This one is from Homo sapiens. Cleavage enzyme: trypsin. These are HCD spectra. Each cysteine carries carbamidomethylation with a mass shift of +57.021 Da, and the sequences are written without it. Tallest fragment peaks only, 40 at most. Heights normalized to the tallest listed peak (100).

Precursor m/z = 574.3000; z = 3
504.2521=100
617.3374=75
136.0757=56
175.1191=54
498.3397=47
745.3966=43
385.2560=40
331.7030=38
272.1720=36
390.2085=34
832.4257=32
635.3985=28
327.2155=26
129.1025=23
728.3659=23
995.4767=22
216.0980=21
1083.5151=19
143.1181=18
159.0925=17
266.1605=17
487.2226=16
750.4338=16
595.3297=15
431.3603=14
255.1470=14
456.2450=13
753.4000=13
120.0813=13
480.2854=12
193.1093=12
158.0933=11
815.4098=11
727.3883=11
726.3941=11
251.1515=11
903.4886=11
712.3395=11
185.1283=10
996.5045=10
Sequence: HKLTVM[Oxidation]YSQINGASR (prob. 99%)
Modifications: oxidation on M6; Chemical formula: C73H121N23O23S; Error: +3.2 ppm; Matched intensity: 55%; Backbone bonds with an ion: 9 of 14; Protein match: E3 ubiquitin/ISG15 ligase TRIM25 (TRIM25, Q14258); Organism: Homo sapiens; Neutral mass: 1719.878 Da; Residues the ladder does not order: H1-K2, L3-T4, V5-M6, G12-S14
Labelled peaks:
504.2521=100 y5
617.3374=75 y6
136.0757=56 imm Y
175.1191=54 y1
498.3397=47 unknown
745.3966=43 y7
385.2560=40 unknown
331.7030=38 unknown
272.1720=36 unknown
390.2085=34 y4
832.4257=32 y8
635.3985=28 unknown
327.2155=26 unknown
129.1025=23 unknown
728.3659=23 y13²⁺
995.4767=22 y9
216.0980=21 SQ internal
1083.5151=19 unknown
143.1181=18 unknown
159.0925=17 unknown
266.1605=17 b2
487.2226=16 y5-NH3
750.4338=16 unknown
595.3297=15 unknown
431.3603=14 unknown
255.1470=14 unknown
456.2450=13 unknown
753.4000=13 unknown
120.0813=13 unknown
480.2854=12 b4
193.1093=12 unknown
158.0933=11 y1-NH3
815.4098=11 y8-NH3
727.3883=11 y7-H2O
726.3941=11 b6
251.1515=11 unknown
903.4886=11 unknown
712.3395=11 unknown
185.1283=10 unknown
996.5045=10 unknown